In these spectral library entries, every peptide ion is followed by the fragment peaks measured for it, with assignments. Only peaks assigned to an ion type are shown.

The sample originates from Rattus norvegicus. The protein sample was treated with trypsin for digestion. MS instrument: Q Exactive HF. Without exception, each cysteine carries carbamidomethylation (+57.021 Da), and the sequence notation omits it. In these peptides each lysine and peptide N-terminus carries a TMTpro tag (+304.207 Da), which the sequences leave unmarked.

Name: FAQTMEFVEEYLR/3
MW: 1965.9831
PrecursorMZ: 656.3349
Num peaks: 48
120.081 68 imm F
136.076 10 imm Y
158.092 5 y1-NH3
175.119 32 y1
205.100 9 internal TM-CO
219.149 12 internal FV-CO
229.118 7 internal VE
233.095 9 internal TM
247.144 4 internal FV
249.123 7 internal EF-CO
259.092 7 internal EE
261.090 13 internal ME
271.177 9 y2-NH3
277.118 5 internal EF
288.203 9 y2
305.215 6 cleaved tag
358.161 6 internal VEE
362.138 4 internal TME
422.156 5 internal EEY
424.288 8 a1
434.240 6 y3-NH3
451.265 22 y3
452.283 56 b1
495.325 4 a2
505.229 4 internal EFVE
523.320 73 b2
562.299 4 y4-H2O
580.309 37 y4
623.384 11 a3
651.379 98 b3
691.340 8 y5-H2O
709.352 100 y5
724.432 11 a4
734.415 77 b4-H2O
752.426 98 b4
808.420 76 y6
855.472 4 a5
865.456 9 b5-H2O
883.466 17 b5
955.489 92 y7
984.514 5 a6
994.498 7 b6-H2O
1012.510 45 b6
1066.521 21 y8-H2O
1084.531 85 y8
1159.578 7 b7
1215.572 23 y9
1316.620 12 y10
Confidence: very high

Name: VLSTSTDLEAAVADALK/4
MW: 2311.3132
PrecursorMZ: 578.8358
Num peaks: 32
143.118 5 internal AV-CO
159.076 4 internal AD-CO
171.113 6 internal AV
187.071 6 internal AD
201.123 6 internal LS
229.118 5 internal DL
243.134 7 internal LE
258.109 5 internal ADA
272.124 4 internal EAA
286.140 5 internal VAD
305.215 14 cleaved tag
314.171 4 internal LEA
358.160 4 internal DLE
376.288 4 a1
404.283 30 b1
451.320 100 y1
517.367 31 b2
564.404 34 y2
586.388 15 b3-H2O
604.400 18 b3
635.441 12 y3
687.436 14 b4-H2O
705.447 18 b4
750.469 14 y4
774.468 16 b5-H2O
792.477 10 b5
821.506 13 y5
875.515 6 b6-H2O
990.543 10 b7-H2O
1008.553 38 b7
1121.636 10 b8
1250.682 7 b9
Confidence: very high

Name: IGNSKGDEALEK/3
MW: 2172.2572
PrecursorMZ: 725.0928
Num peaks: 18
305.215 73 cleaved tag
390.304 36 a1
418.299 87 b1
451.320 90 y1
580.362 55 y2
589.363 19 b3
693.450 40 y3
764.484 44 y4
893.527 65 y5
1065.575 52 y7
1108.698 23 b5
1280.746 100 b7
1409.789 51 b8
1480.827 69 b9
1584.910 25 y9
1593.911 50 b10
1722.951 63 b11
1755.973 97 y11
Confidence: very high

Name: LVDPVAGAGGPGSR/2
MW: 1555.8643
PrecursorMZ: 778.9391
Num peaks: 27
175.119 3 y1
305.214 5 cleaved tag
390.303 4 a1
399.198 3 y4-NH3
416.225 1 y4
418.298 10 b1
456.220 1 y5-NH3
473.247 1 y5
513.241 1 y6-NH3
517.367 5 b2
632.394 25 b3
658.326 3 y8
729.364 3 y9
828.432 1 y10
828.515 3 b5
899.551 2 b6
907.474 2 y11-H2O
908.458 3 y11-NH3
925.484 100 y11
956.573 1 b7
1023.486 1 y12-NH3
1027.610 1 b8
1040.511 7 y12
1084.632 1 b9
1139.580 8 y13
1141.656 1 b10
1556.870 81 p
Confidence: very high

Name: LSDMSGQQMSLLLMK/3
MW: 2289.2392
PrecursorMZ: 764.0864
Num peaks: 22
186.088 14 internal GQ
201.123 7 internal SL
273.120 10 internal SGQ
305.215 27 cleaved tag
418.299 20 b1
451.320 100 y1
582.361 76 y2
620.358 29 b3
695.445 57 y3
751.398 48 b4
808.529 30 y4
820.422 8 b5-H2O
838.430 65 b5
877.442 21 b6-H2O
895.453 31 b6
995.520 6 a7
1008.647 9 y6
1023.511 75 b7
1133.556 13 b8-H2O
1151.570 58 b8
1282.612 20 b9
1351.632 17 b10-H2O
Confidence: very high